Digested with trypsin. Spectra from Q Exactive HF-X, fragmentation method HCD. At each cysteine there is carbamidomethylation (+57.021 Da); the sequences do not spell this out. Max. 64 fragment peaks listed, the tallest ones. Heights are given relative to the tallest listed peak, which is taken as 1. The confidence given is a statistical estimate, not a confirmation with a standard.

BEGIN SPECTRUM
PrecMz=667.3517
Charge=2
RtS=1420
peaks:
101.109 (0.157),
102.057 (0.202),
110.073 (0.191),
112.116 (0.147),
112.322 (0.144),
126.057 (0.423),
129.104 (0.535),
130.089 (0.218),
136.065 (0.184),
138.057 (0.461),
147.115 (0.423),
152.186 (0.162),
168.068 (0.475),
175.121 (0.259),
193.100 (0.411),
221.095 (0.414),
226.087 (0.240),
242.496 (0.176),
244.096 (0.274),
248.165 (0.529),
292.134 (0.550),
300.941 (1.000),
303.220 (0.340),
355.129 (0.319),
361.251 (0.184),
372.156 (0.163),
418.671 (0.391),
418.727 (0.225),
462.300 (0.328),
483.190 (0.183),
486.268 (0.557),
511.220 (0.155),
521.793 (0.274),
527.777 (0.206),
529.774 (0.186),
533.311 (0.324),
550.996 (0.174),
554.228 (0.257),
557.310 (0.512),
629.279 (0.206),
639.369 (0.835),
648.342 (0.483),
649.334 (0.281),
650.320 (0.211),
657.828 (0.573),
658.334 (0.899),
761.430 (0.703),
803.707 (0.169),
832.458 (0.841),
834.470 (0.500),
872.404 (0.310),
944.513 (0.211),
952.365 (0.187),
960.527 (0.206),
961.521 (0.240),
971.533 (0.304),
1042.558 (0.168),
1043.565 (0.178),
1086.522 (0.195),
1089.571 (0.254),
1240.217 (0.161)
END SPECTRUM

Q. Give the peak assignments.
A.
147.115 → y1 +K
248.165 → y2 +T
361.251 → y3 +L
462.300 → y4 +T
834.470 → y7 +EKD
971.533 → y8 +H
486.268 → y8++
521.793 → y9++ +A
557.310 → y10++ +A
221.095 → b2 +GY
292.134 → b3 +A
629.279 → b6 +AHE
872.404 → b8 +KD
129.104 → y1-H2O
130.089 → y1-NH3
193.100 → a2
101.109 → K immonium
102.057 → E immonium
110.073 → H immonium

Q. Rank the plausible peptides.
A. GYAAHEKDTLTK 99%

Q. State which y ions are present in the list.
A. y1, y2, y3, y4, y7, y8, y9 and y10.